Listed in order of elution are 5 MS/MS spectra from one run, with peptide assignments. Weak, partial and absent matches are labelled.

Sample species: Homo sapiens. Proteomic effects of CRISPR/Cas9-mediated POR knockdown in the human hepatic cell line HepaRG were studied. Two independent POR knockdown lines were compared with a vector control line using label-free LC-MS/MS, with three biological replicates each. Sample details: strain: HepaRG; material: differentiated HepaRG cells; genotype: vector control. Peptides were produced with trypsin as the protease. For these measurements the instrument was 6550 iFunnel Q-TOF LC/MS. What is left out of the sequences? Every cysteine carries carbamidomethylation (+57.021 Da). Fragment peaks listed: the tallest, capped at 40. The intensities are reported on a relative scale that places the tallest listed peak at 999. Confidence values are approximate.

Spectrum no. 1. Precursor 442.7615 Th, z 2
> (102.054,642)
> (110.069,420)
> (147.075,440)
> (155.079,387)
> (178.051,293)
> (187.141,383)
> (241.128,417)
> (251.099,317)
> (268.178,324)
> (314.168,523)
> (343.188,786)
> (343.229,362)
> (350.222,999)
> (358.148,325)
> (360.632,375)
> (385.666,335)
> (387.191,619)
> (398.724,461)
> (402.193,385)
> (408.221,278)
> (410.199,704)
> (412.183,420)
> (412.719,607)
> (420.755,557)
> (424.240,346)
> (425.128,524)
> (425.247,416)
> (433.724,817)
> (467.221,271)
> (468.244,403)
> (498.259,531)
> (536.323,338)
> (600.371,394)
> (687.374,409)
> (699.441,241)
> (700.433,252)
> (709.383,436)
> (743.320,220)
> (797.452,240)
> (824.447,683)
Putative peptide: no reliable match

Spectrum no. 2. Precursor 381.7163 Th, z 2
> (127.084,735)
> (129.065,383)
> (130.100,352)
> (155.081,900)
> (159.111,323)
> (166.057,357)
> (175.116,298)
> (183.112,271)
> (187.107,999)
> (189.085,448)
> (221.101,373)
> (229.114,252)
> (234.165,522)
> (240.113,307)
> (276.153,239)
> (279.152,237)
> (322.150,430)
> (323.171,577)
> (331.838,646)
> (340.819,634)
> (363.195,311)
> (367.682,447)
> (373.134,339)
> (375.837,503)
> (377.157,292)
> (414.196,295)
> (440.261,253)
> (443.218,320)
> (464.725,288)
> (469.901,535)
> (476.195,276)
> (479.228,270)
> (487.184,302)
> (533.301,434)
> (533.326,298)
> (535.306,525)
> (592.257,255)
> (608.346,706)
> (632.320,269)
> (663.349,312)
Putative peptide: not identified

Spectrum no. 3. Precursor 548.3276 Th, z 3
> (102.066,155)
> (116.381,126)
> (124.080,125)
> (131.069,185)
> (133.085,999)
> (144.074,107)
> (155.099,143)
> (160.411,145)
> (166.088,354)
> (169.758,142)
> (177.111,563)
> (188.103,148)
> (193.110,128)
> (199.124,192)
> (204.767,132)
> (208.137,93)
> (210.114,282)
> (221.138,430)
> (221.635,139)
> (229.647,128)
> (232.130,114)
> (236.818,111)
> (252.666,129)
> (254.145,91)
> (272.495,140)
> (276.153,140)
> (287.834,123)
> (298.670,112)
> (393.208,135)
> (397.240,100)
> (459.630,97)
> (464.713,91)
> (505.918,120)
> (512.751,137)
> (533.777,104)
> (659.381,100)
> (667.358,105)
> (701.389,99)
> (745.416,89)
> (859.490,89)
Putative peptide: unidentified

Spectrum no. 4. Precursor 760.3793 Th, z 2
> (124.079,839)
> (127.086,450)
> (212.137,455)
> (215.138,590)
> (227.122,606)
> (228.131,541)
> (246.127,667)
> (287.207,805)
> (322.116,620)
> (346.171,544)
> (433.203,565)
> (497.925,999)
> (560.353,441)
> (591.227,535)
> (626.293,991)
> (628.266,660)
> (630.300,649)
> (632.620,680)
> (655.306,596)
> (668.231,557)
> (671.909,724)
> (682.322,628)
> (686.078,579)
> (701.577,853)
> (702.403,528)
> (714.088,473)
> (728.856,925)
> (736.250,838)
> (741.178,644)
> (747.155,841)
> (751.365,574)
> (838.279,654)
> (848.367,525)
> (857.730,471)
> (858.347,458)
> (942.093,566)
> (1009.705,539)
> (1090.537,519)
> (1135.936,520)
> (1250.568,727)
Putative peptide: no confident match

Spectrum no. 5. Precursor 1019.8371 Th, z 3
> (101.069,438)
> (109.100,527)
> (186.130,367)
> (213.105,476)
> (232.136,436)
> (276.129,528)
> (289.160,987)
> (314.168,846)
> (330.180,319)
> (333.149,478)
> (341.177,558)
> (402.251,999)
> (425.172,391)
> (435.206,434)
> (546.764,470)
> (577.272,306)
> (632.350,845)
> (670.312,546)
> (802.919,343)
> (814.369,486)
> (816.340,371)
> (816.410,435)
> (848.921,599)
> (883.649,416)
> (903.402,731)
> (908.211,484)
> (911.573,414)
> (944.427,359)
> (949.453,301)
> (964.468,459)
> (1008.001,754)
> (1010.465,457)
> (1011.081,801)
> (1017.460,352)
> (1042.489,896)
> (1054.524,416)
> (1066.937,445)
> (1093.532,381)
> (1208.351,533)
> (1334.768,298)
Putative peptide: no peptide assigned